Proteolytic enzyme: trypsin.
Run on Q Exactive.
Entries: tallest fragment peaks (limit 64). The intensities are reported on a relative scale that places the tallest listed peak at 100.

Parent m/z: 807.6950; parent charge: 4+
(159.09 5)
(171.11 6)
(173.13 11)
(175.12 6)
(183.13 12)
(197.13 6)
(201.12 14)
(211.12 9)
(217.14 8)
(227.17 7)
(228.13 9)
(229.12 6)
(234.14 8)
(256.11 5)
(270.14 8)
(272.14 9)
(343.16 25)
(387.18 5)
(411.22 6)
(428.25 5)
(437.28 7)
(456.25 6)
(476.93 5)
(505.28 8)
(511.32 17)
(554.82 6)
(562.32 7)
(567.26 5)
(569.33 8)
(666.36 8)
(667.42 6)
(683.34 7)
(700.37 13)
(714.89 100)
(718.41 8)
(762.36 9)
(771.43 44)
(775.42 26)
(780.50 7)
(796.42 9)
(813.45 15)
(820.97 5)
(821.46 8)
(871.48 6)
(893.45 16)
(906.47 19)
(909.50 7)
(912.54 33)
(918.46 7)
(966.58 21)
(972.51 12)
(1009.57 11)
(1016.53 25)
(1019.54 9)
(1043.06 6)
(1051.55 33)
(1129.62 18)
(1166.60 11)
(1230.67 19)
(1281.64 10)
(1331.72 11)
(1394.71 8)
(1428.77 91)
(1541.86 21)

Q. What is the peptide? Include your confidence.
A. LNDLLMLLTVASDSTVLPTTYGELRPPLGK
Confidence in the match: very strong, 99%
Could also be: none found

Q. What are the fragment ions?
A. y(5) = 511.32, y(6) = 667.42, y(7) = 780.50, y(9) = 966.58, y(10) = 1129.62, y(11) = 1230.67, y(12) = 1331.72, y(12)++ = 666.36, y(13) = 1428.77, y(13)++ = 714.89, y(13)+++ = 476.93, y(14) = 1541.86, y(14)++ = 771.43, y(15)++ = 820.97, y(16)++ = 871.48, y(18)++ = 972.51, y(20)++ = 1051.55, b(2) = 228.13, b(3) = 343.16, b(4) = 456.25, b(5) = 569.33, b(6) = 700.37, b(7) = 813.45, y(20)-NH3++ = 1043.06, b(6)-NH3 = 683.34, b(7)-NH3 = 796.42, b(8)-NH3 = 909.50, b(9)-H2O = 1009.57, a(4) = 428.25, int VA = 171.11, int TV-CO = 173.13, int TV = 201.12, int LL = 227.17, int DL = 229.12

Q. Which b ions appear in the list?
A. b2, b3, b4, b5, b6 and b7.

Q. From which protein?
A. T6D22.8 (Q9LN08), residues 484 to 513 (other genes whose proteins hold it: 3).